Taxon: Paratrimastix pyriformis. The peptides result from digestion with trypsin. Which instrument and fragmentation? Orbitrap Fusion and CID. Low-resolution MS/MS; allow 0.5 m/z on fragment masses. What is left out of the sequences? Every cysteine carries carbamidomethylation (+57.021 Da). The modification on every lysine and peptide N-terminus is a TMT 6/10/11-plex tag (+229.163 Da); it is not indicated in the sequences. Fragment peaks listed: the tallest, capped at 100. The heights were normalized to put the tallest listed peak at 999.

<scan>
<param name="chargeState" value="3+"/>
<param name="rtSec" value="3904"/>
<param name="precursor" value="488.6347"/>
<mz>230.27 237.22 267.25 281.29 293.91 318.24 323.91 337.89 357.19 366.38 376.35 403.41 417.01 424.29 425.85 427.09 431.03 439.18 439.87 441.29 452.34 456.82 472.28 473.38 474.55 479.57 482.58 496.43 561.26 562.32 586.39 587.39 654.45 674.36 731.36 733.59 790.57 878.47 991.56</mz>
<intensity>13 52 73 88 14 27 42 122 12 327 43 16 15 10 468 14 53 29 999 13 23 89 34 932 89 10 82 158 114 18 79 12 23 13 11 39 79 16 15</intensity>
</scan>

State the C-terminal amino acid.
Lysine, written K.

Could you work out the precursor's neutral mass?
(m/z − 1.00728) × 3 = 1462.882 Da.

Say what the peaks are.
y2 2+ 237.22, b3 2+ 281.29, b4 2+ 337.89, b5 2+ 366.38, y1 376.35, b2 424.29, b6-H2O 2+ 431.03, b6 2+ 439.87, y6 2+ 452.34, y2 473.38, y2 M+1 474.55, parent-H2O 3+ 482.58, b7 2+ 496.43, b3 561.26, b3 M+1 562.32, y3 586.39, y3 M+1 587.39, y4 733.59, y5 790.57

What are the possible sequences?
HGHLGFLPK - 0.99

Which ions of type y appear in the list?
y1, y2, y3, y4, y5 and y6.

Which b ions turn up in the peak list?
b2, b3, b4, b5, b6 and b7.